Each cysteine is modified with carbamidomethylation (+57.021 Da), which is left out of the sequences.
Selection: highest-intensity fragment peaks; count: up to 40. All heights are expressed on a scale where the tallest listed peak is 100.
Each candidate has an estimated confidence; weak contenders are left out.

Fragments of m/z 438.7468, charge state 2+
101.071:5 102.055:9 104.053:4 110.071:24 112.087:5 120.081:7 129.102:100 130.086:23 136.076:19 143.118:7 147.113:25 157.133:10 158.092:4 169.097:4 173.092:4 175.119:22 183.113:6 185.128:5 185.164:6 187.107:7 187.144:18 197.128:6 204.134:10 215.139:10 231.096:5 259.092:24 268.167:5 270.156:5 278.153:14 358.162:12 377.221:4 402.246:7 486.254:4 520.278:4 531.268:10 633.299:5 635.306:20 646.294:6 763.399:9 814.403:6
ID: KDLELMK (confidence 95%)
Calculated monoisotopic mass: 875.4786 Da; Mass error: +0.5 ppm; Intensity explained: 38%; Bond coverage: 4 of 6; Protein match: D-isomer specific 2-hydroxyacid dehydrogenase (NCU11195, A7UVX7); Precursor neutral mass: 875.479 Da
Fragment ions:
102.055: immonium E
104.053: immonium M
129.102: y1-H2O
130.086: y1-NH3
147.113: y1
278.153: y2
486.254: b4
520.278: y4

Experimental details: Source organism: Neurospora crassa. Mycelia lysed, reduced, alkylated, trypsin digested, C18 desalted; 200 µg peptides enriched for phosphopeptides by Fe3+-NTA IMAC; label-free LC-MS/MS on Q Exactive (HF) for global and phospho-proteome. Conditions of this sample: strain: FGSC 2489; genotype: wild type; medium: Vogel's salts, pre-grown on 2% sucrose; treatment: glucomannodextrins; dose: 2 mM; time: 2 minute. Proteins were cut into peptides with trypsin.